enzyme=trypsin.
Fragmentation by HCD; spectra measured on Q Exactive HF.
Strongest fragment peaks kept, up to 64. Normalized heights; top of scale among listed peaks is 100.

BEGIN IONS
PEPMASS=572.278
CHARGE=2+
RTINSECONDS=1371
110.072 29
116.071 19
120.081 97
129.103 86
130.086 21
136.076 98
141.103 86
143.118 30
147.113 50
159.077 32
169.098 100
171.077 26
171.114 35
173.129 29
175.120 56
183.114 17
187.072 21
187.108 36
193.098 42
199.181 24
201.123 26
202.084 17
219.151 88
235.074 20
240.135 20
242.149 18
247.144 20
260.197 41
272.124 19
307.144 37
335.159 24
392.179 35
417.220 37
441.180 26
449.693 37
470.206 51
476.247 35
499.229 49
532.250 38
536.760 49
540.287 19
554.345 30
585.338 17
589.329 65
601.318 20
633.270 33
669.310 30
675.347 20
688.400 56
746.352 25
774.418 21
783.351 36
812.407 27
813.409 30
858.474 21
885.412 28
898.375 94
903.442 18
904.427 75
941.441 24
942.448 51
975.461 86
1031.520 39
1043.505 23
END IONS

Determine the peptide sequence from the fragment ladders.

At charge 2+, a precursor m/z of 572.278 gives a neutral mass of 1142.541 Da.

y series, reading in from the C-terminus, initial value water plus a proton (19.018):
y1 147.113: +128.095 = K
y2 307.144: +160.031 = C(+57.02)
y3 470.206: +163.062 = Y
y4 633.270: +163.064 = Y
y5 746.352: +113.082 = L/I
y7 904.427: +158.075 = a gap consistent with A + S, or G + T
y8 975.461: +71.034 = A
The whole peptide (MH+) lies 168.09 above the last y ion, matching a gap consistent with A + P

b series, N-terminal residue first, counted from a proton (1.007):
b2 169.098: +168.091 = a gap consistent with A + P
b3 240.135: +71.037 = A

Putting the steps together: [168.091 Da]A[158.075 Da]LYYC[Carbamidomethyl]K. This is not a full sequence. Read L as L or I.

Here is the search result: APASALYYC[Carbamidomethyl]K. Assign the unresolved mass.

168.091 Da is AP, whose residues add up to 168.090.
158.075 Da is SA, whose residues add up to 158.069.
Total: 1142.543 Da calculated, 1142.541 Da from the precursor.

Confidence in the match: very strong
Explained peaks: y(1)+ (147.113); y(2)+ (307.144); y(3)+ (470.206); y(4)+ (633.270); y(5)+ (746.352); y(7)+ (904.427); y(8)+ (975.461); y(9)++ (536.760); b(2)+ (169.098); b(3)+ (240.135); y(1)-H2O+ (129.103); y(1)-NH3+ (130.086); a(2)+ (141.103); imm Y (136.076)